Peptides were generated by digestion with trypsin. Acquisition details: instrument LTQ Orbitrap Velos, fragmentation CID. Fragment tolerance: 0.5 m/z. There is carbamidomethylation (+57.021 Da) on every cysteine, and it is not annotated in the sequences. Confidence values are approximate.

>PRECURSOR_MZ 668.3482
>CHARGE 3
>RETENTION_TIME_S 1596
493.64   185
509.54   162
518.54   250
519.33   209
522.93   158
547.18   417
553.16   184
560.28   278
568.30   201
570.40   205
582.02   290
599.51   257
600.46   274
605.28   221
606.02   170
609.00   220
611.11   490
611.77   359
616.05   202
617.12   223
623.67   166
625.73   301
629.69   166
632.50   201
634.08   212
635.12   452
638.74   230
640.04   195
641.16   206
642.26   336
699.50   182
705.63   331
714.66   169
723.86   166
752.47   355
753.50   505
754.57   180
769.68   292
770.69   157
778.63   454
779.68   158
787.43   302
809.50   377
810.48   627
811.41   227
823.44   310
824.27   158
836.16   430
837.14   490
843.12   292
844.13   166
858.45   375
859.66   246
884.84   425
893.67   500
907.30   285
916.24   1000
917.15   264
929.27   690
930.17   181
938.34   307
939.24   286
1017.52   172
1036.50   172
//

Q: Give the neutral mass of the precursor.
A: That works out to 2002.023 Da: (m/z − 1.00728) × 3.

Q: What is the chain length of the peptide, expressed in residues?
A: 18 residues in total.

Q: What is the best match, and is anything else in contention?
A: TACDQLGRDKAAQEKIAK
How sure: very strong

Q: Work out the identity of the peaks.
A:
y_5-H2O 570.40
b_11++ 609.00
y_16+++ 611.11
y_11++ 629.69
b_13-H2O++ or y_6-NH3 699.50
y_13++ 714.66
y_14++ 778.63
y_7 787.43
y_15++ 836.16
b_15++ 837.14
y_8 858.45
b_16++ 893.67
y_16++ 916.24
b_17++ 929.27
b_9 1017.52

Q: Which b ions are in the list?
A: b9, b11, b15, b16 and b17.